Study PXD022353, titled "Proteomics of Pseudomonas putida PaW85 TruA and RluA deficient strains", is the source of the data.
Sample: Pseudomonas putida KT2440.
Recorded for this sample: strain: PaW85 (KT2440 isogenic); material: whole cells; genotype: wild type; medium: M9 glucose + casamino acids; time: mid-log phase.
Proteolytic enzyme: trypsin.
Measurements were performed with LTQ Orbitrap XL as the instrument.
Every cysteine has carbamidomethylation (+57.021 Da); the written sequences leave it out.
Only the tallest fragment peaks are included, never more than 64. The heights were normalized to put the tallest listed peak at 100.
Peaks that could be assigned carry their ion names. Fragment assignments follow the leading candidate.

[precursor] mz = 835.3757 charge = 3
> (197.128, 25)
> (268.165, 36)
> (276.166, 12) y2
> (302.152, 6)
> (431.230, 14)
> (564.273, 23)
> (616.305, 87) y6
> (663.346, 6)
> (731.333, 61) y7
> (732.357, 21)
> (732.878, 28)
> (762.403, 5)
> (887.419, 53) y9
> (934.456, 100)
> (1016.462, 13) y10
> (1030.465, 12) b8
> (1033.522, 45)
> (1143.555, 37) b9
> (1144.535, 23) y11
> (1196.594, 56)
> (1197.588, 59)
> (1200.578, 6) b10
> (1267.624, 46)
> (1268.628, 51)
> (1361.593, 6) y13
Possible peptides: {"VSDYFRDFIGCQEGVDGPGETR": "90%"}
PTMs: only the fixed ones | Calculated mass: 2503.1074 Da | Protein: Nucleoid-associated protein PP_0973 (PP_0973, Q88P80) | Location: 181-202 | Species: Pseudomonas putida
Looks chimeric with: GFPVAYVGDVVGTGSSR (2+), giving b3 302.152, y6 564.273, y7 663.346, y10 934.456, y11 1033.522, y12 1196.594, y13 1267.624